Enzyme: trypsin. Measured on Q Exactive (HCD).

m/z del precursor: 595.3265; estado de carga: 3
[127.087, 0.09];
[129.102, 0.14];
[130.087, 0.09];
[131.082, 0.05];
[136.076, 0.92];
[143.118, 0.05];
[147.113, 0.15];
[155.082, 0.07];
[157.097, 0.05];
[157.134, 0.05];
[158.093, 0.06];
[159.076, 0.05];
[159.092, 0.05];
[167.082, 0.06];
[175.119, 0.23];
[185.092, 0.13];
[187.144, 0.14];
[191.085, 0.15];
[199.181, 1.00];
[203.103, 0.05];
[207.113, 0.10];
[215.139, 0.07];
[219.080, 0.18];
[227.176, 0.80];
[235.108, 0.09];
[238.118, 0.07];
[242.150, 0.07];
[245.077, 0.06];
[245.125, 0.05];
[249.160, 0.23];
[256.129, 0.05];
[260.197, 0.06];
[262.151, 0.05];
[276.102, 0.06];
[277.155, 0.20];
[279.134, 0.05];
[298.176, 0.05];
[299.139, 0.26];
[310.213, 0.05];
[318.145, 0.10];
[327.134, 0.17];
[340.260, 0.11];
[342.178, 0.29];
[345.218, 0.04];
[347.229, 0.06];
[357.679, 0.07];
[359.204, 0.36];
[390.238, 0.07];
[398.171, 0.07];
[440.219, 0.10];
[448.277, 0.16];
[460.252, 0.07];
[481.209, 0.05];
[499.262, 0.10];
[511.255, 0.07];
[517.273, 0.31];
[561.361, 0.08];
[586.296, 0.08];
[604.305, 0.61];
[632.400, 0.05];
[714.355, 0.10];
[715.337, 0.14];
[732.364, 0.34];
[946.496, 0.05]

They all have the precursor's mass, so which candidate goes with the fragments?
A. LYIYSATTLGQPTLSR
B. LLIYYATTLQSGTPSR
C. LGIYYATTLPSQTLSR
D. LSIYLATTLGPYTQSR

(B)
Ion matches (b and y): 4 for A, 10 for B, 2 for C and 2 for D.

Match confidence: almost certain
Fragment ions: 131.082 GT-CO internal, 136.076 Imm-Y, 157.097 PS-CO internal, 158.093 y1-NH3, 159.076 GT internal, 167.082 PS-H2O internal, 175.119 y1, 185.092 PS internal, 187.144 TL-CO internal, 199.181 a2, 203.103 TT internal, 207.113 YA-CO internal, 215.139 TL internal, 227.176 b2, 235.108 YA internal, 238.118 GTP-H2O internal, 242.150 LQ internal, 245.125 y2-NH3, 249.160 IY-CO internal, 256.129 GTP internal, 262.151 y2, 277.155 IY internal, 299.139 YY-CO internal, 327.134 YY internal, 340.260 b3, 342.178 y3-NH3, 357.679 y7-H2O^2, 359.204 y3, 390.238 LIY internal, 398.171 YYA internal, 440.219 IYY internal, 460.252 y4, 499.262 y5-H2O, 511.255 IYYA internal, 517.273 y5, 586.296 y6-H2O, 604.305 y6, 714.355 y7-H2O, 715.337 y7-NH3, 732.364 y7, 946.496 y9